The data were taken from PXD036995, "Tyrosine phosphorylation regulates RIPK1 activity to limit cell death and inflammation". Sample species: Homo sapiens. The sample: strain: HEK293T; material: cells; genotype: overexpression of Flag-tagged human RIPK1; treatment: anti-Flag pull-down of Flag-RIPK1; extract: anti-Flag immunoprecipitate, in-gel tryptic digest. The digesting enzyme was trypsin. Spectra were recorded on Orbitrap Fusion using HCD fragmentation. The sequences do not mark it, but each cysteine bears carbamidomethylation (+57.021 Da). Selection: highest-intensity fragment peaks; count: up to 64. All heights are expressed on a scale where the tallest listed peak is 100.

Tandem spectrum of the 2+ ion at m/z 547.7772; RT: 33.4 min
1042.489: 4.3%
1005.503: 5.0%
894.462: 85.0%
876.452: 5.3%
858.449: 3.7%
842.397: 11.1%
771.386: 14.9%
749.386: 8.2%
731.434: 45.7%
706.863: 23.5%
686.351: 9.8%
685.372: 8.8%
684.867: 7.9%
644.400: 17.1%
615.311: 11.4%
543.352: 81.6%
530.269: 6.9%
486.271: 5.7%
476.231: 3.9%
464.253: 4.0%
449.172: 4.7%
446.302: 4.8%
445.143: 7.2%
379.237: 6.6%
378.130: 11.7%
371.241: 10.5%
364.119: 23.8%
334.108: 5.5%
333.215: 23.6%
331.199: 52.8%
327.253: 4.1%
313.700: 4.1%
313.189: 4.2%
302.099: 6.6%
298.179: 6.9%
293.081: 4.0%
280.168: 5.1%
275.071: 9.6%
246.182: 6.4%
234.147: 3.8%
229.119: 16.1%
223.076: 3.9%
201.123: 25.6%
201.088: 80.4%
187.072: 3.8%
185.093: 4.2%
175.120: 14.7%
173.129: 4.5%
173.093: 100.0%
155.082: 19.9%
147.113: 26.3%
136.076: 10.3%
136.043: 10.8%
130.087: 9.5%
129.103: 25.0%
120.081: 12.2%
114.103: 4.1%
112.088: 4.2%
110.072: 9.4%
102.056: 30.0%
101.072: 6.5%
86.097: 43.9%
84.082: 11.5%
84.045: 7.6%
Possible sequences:
  AEM[Dioxidation]STPLSVK - strong
Theoretical neutral mass: 1093.5325 Da
Precursor mass error: +6.7 ppm
Share of listed intensity explained: 66%
Bonds covered: 8 of 9
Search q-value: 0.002
Source protein: Receptor-interacting serine/threonine-protein kinase 1 (RIPK1, Q13546)
Protein positions: 106-115
Neutral mass: 1093.540 Da
Stretches of unproven order: A1-E2
Fragment matches: 147.113 y1, 246.182 y2, 333.215 y3, 446.302 y4, 543.352 y5, 644.400 y6, 731.434 y7, 894.462 y8, 201.088 b2, 364.119 b3, 129.103 y1-H2O, 130.087 y1-NH3, 313.700 y6-H2O²⁺, 876.452 y8-H2O, 1005.503 y9-H2O, 173.093 a2, 173.129 int. LS-CO, 201.123 int. LS, 275.071 int. EM[Dioxidation]-H2O, 280.168 int. PLS-H2O, 293.081 int. EM[Dioxidation], 298.179 int. PLS, 449.172 int. M[Dioxidation]STP, 84.045 immonium E-H2O, 84.082 immonium K-NH3, 86.097 immonium L/I, 102.056 immonium E